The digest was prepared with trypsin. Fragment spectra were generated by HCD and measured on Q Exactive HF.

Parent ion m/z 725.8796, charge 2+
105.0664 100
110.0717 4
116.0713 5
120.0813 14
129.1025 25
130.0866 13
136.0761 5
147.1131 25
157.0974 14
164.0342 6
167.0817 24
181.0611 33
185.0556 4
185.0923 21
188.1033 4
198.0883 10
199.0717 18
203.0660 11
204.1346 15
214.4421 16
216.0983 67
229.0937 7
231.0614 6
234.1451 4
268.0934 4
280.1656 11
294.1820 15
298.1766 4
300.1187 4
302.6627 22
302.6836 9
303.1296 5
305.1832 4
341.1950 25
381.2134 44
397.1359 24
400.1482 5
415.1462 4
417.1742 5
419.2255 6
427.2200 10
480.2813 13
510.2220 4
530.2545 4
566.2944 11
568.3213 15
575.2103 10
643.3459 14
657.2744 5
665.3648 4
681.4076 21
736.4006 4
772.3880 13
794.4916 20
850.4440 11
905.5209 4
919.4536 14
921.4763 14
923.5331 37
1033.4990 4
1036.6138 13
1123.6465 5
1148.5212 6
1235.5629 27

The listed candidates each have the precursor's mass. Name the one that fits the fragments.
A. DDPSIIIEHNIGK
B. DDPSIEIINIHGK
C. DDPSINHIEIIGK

Select B (DDPSIEIINIHGK). Number of matched b and y ions: 8 for A, 12 for B and 7 for C.

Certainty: 99%
Explained peaks: y1 at 147.1131, y2 at 204.1346, y3 at 341.1950, y5 at 568.3213, y6 at 681.4076, y7 at 794.4916, y8 at 923.5331, y9 at 1036.6138, y10 at 1123.6465, b2 at 231.0614, b4 at 415.1462, b6 at 657.2744, y1-H2O at 129.1025, y1-NH3 at 130.0866, y8-H2O at 905.5209, b4-H2O at 397.1359, b5-H2O at 510.2220, a2 at 203.0660, a3 at 300.1187, internal-PSI-H2O at 280.1656, internal-PSI at 298.1766, internal-PSIE at 427.2200, imm H at 110.0717
Probable second peptide in the scan: SQSDNFEYVSFK (2+), giving b2 at 216.0983, y2 at 294.1820, b3 at 303.1296, y3 at 381.2134, y4 at 480.2813, y5 at 643.3459, y6 at 772.3880, y7 at 919.4536, y8 at 1033.4990, y9 at 1148.5212, y10 at 1235.5629